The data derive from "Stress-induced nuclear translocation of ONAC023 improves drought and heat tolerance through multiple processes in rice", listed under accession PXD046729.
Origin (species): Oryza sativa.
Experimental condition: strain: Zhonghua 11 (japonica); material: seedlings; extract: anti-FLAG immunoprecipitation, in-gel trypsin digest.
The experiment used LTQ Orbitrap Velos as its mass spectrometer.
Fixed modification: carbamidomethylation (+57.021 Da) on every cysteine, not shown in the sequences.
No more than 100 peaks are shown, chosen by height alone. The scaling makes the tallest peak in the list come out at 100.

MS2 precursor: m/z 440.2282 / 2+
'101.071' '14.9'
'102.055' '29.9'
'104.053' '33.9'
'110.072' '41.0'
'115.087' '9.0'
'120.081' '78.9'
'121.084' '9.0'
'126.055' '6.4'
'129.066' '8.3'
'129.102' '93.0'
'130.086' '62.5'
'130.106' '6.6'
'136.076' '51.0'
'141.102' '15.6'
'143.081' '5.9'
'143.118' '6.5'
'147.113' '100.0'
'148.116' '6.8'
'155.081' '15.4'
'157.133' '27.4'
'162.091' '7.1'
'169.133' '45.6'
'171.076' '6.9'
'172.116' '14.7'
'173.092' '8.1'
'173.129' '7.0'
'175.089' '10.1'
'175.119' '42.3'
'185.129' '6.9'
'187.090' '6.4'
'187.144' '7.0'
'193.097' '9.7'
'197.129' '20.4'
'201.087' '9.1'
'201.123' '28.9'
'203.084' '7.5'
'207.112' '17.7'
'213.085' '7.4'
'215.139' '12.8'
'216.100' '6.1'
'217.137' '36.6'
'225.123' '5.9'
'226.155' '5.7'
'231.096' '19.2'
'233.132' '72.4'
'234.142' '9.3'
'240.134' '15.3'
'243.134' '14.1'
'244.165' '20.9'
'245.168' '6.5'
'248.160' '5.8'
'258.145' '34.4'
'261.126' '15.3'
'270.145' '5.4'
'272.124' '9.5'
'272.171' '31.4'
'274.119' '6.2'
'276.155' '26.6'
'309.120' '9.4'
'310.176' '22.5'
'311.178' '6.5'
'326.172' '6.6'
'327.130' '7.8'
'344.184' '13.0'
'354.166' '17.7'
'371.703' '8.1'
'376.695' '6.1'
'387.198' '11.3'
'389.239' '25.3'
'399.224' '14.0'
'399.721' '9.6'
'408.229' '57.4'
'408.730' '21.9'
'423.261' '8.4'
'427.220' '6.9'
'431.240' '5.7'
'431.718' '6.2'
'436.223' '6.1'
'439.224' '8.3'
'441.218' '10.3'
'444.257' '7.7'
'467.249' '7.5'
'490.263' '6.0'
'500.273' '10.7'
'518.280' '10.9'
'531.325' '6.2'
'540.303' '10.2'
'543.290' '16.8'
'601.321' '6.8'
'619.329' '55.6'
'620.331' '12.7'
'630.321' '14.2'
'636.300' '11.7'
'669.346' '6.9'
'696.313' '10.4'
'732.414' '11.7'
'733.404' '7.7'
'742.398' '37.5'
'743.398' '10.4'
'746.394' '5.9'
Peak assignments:
147.113,y1
276.155,y2
389.239,y3
518.280,y4
619.329,y5
261.126,b2
129.102,y1-H2O
130.086,y1-NH3
258.145,y2-H2O
500.273,y4-H2O
601.321,y5-H2O
197.129,b2-CH4SO
427.220,b4-CH4SO
540.303,b5-CH4SO
669.346,b6-CH4SO
233.132,a2
408.229,prec-CH4SO++
431.718,prec-NH3++
326.172,internal-TEL-H2O
344.184,internal-TEL
102.055,imm. E
104.053,imm. M
130.106,y1-H2O 13C
148.116,y1 13C
408.730,prec-CH4SO++ 13C
620.331,y5 13C
Proposed sequence: LM(+15.99)TELEK, secure
PTMs: oxidation on M2
Molecular formula: C37H66N8O14S
Monoisotopic mass: 878.4419 Da
Precursor error: -0.1 ppm
Bond coverage: 5 of 6
Observed mass: 878.442 Da
Order not fixed by the main ion series: L1-M2